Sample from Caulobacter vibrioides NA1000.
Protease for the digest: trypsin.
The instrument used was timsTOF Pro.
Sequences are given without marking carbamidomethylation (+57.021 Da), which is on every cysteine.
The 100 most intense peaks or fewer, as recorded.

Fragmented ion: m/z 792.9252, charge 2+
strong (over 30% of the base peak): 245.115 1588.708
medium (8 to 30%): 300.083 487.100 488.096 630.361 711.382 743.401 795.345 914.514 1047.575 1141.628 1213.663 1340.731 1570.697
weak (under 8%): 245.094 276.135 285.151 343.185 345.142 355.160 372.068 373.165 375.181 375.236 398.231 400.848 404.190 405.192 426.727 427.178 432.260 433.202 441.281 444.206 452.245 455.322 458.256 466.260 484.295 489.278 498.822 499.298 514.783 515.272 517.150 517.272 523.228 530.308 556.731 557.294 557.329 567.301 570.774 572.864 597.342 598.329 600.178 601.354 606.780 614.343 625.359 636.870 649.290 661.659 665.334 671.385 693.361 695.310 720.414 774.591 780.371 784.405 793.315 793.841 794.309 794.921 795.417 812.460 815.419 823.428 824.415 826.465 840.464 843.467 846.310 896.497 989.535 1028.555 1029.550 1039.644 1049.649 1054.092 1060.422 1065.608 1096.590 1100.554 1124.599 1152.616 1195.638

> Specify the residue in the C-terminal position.
Glutamate, written E.

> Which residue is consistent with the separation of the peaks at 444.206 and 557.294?
Observed 113.088, residue mass 113.084, matched to leucine or isoleucine (L/I).

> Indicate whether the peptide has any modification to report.
Negative.

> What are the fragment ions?
- 245.115: y2
- 276.135: b2
- 355.160: y3-H2O
- 373.165: y3
- 404.190: b3
- 427.178: y4-NH3
- 444.206: y4
- 489.278: a4
- 517.272: b4
- 557.294: y5
- 630.361: b5
- 784.405: y7
- 823.428: y8-H2O
- 824.415: y8-NH3
- 896.497: b8-H2O
- 914.514: b8
- 1028.555: b9
- 1029.550: b9 13C
- 1124.599: b10-NH3
- 1141.628: b10
- 1195.638: b11-NH3
- 1340.731: b12

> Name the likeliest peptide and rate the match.
FQQLLNGLNIAQPE, firm, 99%

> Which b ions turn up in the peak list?
b2, b3, b4, b5, b8, b9, b10 and b12.